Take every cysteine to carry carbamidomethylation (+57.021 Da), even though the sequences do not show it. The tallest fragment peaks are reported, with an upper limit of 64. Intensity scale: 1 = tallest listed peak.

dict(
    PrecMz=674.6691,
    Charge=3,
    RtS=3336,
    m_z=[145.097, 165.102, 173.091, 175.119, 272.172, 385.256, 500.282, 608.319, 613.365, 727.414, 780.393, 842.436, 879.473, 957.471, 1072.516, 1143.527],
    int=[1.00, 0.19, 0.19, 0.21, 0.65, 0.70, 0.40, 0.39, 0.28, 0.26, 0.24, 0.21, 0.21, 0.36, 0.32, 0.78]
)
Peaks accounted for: 175.12 y1 | 272.17 y2 | 385.26 y3 | 500.28 y4 | 613.37 y5 | 727.41 y6 | 842.44 y7 | 957.47 y8 | 1143.53 y10 | 173.09 b2 | 780.39 b7 | 879.47 b8 | 145.10 a2 | 608.32 PRQPE internal
Putative IDs:
- TAPRQPEVADDDNLDLPR, 99%
Modifications: none
Chemical formula: C84H136N26O32
Theoretical neutral mass: 2020.9814 Da
Error: +2.0 ppm
Share of listed intensity explained: 92%
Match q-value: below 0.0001

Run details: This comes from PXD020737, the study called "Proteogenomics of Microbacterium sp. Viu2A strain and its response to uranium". This sample is of Microbacterium sp. origin. Recorded for this sample: strain: Viu2A. The protease used was trypsin. The instrument was Q Exactive HF.